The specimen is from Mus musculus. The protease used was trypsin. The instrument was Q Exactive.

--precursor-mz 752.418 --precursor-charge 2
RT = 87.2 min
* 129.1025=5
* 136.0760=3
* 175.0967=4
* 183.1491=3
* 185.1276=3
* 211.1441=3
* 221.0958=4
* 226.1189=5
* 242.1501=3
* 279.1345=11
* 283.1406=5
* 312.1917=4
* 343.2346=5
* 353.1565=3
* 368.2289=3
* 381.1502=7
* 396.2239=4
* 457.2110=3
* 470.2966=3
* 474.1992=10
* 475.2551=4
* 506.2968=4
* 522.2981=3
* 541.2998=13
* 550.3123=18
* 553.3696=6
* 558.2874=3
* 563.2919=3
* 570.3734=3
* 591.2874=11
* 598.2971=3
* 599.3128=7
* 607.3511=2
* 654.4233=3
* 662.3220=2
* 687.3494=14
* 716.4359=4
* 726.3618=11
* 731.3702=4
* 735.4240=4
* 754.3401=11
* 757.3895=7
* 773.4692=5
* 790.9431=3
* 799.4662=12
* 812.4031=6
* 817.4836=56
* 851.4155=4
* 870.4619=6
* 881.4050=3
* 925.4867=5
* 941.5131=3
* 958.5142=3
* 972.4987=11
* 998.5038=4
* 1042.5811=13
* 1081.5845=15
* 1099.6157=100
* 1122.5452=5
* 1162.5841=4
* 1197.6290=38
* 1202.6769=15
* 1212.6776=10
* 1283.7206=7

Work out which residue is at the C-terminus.
Alanine, i.e. A.

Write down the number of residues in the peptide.
14 residues in total.

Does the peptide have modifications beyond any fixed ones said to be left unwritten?
No, there is none to report.

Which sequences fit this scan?
KLTPITYPQGLAMA
Certainty: 99%

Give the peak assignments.
- 221.0958: y2 +MA
- 687.3494: y7
- 343.2346: b3 +KLT
- 553.3696: b5 +PI
- 654.4233: b6 +T
- 817.4836: b7 +Y
- 1099.6157: b10 +PQG
- 550.3123: b10^2+
- 799.4662: b7-H2O
- 183.1491: internal-PI-CO
- 185.1276: internal-LA
- 211.1441: internal-PI
- 226.1189: internal-PQ
- 242.1501: internal-GLA
- 283.1406: internal-PQG
- 312.1917: internal-LTP
- 396.2239: internal-PQGL
- 475.2551: internal-PITY
- 136.0760: Imm-Y

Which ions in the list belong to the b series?
b3, b5, b6, b7 and b10.

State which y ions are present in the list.
y2 and y7.

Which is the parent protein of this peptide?
Ras-related C3 botulinum toxin substrate 1 (Rac1, P63001), residues 133 to 146.